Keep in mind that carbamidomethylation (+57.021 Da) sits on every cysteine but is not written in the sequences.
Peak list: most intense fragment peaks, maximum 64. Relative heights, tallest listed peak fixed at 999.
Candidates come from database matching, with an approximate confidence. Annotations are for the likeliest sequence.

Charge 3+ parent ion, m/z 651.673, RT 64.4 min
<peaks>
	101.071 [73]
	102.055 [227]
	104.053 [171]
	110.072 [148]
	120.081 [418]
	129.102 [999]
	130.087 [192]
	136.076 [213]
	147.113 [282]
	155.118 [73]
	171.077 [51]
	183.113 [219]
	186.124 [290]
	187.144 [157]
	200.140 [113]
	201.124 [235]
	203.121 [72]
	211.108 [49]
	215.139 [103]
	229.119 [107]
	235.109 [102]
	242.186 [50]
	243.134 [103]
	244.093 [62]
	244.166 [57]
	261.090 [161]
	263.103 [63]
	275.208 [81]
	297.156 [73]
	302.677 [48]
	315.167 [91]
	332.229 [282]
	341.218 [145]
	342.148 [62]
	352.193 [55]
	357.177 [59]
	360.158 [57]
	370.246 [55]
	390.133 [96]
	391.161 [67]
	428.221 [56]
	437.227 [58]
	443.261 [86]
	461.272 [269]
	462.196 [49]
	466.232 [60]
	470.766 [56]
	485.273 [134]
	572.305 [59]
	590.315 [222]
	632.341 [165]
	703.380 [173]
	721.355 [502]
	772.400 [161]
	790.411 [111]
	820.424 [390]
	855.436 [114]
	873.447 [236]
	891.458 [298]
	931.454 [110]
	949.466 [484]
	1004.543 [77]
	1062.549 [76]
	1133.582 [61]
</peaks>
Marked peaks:
- y1 +K, 147.113
- y2 +K, 275.208
- y3 +G, 332.229
- y4 +E, 461.272
- y5 +E, 590.315
- y6 +M, 721.355
- y7 +V, 820.424
- y8 +E, 949.466
- y9 +I, 1062.549
- b2 +KL, 242.186
- b3 +Q, 370.246
- b4 +D, 485.273
- b5 +F, 632.341
- b6 +A, 703.380
- b6++, 352.193
- b7 +S, 790.411
- b8 +T, 891.458
- b9 +I, 1004.543
- b10 +E, 1133.582
- y1-H2O, 129.102
- y1-NH3, 130.087
- y4-H2O, 443.261
- y5-H2O, 572.305
- y8-H2O, 931.454
- y8-H2O++, 466.232
- b7-H2O, 772.400
- b8-H2O, 873.447
- b8-H2O++, 437.227
- internal-GK, 186.124
- internal-TI-CO, 187.144
- internal-EV-CO, 201.124
- internal-EV-H2O, 211.108
- internal-TI, 215.139
- internal-EV, 229.119
- internal-DF-CO, 235.109
- internal-IE, 243.134
- internal-QD, 244.093
- internal-ME, 261.090
- internal-DF, 263.103
- internal-EGK-H2O, 297.156
- internal-EGK, 315.167
- internal-EVM-H2O, 342.148
- internal-LQD, 357.177
- internal-EVM, 360.158
- internal-MEE, 390.133
- internal-QDF, 391.161
- internal-QDFA, 462.196
- Q immonium, 101.071
- E immonium, 102.055
- M immonium, 104.053
- F immonium, 120.081
Plausible peptides: {"KLQDFASTIEVMEEGKK": "99%"}
PTMs: none | From protein: Myosin-11 (Myh11, O08638) | Protein positions: 1379-1395 | Observed mass: 1951.997 Da | Residues the ladder does not order: K1-L2

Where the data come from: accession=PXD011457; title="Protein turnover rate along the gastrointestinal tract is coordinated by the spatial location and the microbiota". Origin (species): Mus musculus. Conditions of this sample: fraction: SAX fraction pH 3. The peptides come from proteins digested with trypsin. Acquired with HCD fragmentation.